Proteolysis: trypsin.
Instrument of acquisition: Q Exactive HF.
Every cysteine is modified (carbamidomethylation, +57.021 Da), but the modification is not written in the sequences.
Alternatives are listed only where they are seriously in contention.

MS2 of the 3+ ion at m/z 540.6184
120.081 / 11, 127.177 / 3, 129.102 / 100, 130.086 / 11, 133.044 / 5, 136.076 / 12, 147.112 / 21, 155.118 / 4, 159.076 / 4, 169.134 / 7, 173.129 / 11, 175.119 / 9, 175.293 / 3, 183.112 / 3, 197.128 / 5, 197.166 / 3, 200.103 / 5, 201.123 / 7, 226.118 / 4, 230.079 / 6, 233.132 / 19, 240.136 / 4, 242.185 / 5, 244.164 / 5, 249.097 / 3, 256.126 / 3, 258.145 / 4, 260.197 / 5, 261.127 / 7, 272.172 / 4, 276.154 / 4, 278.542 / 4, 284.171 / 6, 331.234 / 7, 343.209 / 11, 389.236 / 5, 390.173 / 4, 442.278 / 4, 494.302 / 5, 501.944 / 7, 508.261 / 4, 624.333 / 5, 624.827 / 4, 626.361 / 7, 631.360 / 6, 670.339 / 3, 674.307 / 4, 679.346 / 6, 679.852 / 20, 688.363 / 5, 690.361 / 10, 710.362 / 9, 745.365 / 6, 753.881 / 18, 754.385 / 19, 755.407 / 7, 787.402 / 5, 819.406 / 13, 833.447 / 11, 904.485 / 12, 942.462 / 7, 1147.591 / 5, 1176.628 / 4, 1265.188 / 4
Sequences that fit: {"LSGTNDKAGGPQYALK": "99%"}
Modifications: none
Molecular formula: C70H114N20O24
Error: +1.2 ppm
Matched intensity: 50%
Bond coverage: 9 of 15
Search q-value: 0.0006
Neutral mass: 1618.833 Da
Fragment annotation: 147.112: y(1), 260.197: y(2), 331.234: y(3), 494.302: y(4), 833.447: y(8), 904.485: y(9), 710.362: y(14)^2, 753.881: y(15)^2, 201.123: b(2), 258.145: b(3), 787.402: b(8), 129.102: y(1)-H2O, 130.086: y(1)-NH3, 242.185: y(2)-H2O, 745.365: y(15)-NH3^2, 183.112: b(2)-H2O, 240.136: b(3)-H2O, 173.129: a(2), 136.076: Y immonium, 754.385: y(15)^2 M+1